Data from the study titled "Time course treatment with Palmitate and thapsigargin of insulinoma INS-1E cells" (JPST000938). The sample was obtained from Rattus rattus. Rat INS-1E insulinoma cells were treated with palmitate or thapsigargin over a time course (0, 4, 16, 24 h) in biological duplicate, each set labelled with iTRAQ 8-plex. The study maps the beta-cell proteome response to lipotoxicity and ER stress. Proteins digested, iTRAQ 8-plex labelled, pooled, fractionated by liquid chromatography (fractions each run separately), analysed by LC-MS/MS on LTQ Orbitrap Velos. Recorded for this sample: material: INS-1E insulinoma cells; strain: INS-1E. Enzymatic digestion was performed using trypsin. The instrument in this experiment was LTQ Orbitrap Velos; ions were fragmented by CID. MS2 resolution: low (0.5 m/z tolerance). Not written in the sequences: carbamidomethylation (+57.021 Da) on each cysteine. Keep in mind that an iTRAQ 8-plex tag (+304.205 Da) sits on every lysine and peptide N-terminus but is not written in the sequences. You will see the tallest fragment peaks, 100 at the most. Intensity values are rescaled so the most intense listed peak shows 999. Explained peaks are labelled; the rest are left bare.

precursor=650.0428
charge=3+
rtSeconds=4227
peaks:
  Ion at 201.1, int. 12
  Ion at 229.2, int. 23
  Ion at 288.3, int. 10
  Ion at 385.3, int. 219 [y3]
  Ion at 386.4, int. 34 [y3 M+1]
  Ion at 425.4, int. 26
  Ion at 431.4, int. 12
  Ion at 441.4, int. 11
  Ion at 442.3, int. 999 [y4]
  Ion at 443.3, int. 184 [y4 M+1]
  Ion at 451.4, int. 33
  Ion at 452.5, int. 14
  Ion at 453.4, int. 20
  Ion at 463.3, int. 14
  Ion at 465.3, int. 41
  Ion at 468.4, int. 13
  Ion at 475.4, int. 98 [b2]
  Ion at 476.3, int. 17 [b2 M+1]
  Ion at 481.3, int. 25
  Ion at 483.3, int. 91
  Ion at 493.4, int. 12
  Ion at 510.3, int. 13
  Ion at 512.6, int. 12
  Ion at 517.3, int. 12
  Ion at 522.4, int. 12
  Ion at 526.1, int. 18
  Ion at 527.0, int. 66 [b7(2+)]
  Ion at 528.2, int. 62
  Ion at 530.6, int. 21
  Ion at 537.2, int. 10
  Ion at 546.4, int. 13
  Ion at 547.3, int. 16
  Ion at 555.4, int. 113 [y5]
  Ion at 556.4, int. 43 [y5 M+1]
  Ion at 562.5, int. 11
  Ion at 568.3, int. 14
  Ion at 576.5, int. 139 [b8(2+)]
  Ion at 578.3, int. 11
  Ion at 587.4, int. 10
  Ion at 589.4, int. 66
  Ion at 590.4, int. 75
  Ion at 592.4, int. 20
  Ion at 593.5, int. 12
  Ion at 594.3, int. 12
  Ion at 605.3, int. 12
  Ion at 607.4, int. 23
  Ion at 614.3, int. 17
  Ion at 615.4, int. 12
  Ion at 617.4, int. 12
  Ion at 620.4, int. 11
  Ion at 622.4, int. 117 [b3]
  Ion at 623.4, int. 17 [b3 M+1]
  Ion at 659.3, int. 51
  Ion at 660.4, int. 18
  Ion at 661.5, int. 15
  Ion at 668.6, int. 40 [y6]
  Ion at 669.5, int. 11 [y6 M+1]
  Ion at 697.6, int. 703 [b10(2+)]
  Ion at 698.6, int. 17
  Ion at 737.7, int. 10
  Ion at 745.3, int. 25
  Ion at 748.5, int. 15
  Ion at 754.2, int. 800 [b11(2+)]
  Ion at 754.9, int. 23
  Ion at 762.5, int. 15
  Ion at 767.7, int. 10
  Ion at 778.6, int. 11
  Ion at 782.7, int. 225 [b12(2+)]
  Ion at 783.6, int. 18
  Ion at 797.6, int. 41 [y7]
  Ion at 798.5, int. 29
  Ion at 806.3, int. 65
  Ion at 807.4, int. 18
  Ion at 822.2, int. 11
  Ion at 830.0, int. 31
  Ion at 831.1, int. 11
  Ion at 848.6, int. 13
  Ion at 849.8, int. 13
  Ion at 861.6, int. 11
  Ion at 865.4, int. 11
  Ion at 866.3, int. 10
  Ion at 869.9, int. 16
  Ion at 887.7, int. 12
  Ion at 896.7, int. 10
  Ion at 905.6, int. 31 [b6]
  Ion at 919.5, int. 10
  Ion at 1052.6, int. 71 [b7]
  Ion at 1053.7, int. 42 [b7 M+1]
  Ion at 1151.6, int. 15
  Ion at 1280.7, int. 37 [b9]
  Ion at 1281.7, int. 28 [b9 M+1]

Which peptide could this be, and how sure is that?
GIFPEGFVELLGPLR 99%

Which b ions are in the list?
b2, b3, b6, b7, b8, b9, b10, b11 and b12.